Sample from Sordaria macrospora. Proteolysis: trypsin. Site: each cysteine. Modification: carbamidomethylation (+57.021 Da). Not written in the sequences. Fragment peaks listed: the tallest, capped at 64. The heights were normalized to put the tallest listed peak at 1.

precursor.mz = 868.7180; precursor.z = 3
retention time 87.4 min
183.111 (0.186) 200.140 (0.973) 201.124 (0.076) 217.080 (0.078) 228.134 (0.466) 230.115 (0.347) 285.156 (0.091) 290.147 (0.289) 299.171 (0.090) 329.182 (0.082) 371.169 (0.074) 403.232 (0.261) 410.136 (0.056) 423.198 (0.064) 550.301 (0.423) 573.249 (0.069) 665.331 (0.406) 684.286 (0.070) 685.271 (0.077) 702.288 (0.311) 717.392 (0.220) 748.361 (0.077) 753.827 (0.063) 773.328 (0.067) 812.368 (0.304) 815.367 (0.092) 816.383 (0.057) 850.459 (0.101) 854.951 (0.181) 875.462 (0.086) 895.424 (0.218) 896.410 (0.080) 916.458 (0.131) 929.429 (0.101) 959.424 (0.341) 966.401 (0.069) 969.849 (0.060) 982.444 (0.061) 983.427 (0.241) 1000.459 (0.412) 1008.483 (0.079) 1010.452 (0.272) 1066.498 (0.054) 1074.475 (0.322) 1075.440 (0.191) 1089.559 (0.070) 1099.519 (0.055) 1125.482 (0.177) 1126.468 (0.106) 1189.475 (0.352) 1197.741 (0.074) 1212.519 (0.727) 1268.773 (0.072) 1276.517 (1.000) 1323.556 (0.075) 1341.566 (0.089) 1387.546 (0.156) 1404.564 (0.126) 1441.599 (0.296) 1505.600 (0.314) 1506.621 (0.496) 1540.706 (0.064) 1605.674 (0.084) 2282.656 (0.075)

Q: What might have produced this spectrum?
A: NLTDEELNAVTQSDDFM(+15.99)DFLDR, probability 99%

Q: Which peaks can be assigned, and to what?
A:
1276.517	y10
200.140	a2
1212.519	y10-CH4SO
228.134	b2
550.301	y4
1000.459	b9
665.331	y5
1189.475	y9
230.115	int TQ
959.424	y7
1074.475	y8
1505.600	y12
702.288	b6
812.368	y6
290.147	y2
1010.452	y8-CH4SO
403.232	y3
983.427	b9-NH3
183.111	int VT-H2O
1125.482	y9-CH4SO
1387.546	y11-NH3
1404.564	y11
929.429	b8
815.367	b7
285.156	int NAV
299.171	int LNA
329.182	b3
217.080	int TD
685.271	b6-NH3
748.361	y6-CH4SO
201.124	int VT
684.286	b6-H2O
573.249	b5
982.444	b9-H2O
410.136	int DFM(+15.99)
1099.519	b10

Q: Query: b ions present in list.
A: b2, b3, b5, b6, b7, b8, b9 and b10.

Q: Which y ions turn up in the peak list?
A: y2, y3, y4, y5, y6, y7, y8, y9, y10, y11 and y12.